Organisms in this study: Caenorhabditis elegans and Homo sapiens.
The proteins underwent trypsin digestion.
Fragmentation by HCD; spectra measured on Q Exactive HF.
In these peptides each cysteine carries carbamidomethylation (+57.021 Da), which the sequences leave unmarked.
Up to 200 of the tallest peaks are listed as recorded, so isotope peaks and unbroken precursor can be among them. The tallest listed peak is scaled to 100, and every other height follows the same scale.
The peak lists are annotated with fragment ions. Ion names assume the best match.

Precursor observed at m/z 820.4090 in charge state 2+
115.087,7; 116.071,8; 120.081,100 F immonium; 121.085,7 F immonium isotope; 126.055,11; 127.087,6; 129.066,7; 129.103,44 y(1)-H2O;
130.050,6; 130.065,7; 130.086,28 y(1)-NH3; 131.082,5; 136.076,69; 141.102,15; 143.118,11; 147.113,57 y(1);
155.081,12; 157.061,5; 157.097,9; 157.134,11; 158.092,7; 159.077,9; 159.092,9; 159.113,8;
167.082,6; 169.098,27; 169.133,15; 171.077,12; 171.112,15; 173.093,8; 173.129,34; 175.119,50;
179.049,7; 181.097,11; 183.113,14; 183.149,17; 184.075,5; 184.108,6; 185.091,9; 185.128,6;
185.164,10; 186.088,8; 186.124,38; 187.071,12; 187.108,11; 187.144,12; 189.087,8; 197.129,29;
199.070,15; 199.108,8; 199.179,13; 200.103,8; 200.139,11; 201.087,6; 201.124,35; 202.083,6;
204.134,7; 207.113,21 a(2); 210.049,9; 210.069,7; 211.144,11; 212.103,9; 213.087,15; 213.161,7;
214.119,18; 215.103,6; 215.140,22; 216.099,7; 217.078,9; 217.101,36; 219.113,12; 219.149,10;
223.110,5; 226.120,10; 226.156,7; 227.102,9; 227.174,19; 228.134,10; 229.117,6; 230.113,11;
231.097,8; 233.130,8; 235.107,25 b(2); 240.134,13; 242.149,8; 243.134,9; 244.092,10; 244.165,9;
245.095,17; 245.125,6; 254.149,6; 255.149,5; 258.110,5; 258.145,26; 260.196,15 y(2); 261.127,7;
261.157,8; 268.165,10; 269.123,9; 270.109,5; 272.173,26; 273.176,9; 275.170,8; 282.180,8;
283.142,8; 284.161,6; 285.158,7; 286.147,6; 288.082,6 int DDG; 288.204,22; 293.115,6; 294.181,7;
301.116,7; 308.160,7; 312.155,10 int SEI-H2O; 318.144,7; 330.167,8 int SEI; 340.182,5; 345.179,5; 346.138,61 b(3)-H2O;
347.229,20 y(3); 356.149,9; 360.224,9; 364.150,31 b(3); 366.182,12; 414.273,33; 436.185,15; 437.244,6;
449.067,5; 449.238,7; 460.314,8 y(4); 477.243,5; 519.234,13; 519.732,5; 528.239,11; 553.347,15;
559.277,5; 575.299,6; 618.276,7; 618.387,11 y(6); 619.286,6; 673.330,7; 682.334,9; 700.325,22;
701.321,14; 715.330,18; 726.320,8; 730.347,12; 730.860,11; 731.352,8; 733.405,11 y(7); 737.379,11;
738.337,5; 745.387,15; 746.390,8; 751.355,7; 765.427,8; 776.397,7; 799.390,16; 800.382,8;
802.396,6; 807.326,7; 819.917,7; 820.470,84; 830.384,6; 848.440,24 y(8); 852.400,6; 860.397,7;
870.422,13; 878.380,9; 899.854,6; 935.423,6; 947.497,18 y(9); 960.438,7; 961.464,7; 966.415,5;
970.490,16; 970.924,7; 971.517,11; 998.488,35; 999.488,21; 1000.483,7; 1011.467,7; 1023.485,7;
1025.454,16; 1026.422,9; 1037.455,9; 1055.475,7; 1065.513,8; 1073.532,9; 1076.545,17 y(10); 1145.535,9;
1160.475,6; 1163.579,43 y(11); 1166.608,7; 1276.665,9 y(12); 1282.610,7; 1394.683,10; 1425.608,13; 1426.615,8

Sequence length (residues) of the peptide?
15 residues.

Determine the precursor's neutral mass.
Using (m/z − 1.00728) × 2, the mass is 1638.803 Da.

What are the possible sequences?
FSEISEVDDGTISLK
Confidence: secure, 99%
Runners-up: none

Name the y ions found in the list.
y1, y2, y3, y4, y6, y7, y8, y9, y10, y11 and y12.

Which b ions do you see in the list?
b2 and b3.